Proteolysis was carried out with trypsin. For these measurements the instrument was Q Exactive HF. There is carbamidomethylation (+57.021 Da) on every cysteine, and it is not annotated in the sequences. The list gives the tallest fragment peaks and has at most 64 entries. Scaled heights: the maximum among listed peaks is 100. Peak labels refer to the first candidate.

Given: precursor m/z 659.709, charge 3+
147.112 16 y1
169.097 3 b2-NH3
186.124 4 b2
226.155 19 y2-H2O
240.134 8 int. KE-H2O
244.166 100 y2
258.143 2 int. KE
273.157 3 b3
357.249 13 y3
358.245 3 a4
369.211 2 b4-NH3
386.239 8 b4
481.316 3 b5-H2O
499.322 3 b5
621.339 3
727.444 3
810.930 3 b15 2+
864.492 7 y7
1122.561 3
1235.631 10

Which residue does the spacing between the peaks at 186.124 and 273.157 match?
The gap is 87.033, which matches serine (S), residue mass 87.032.

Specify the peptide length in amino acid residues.
18 amino acid residues.

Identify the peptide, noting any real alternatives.
KGSIIATGQKEHEQILPK
Chance of being right: 0.99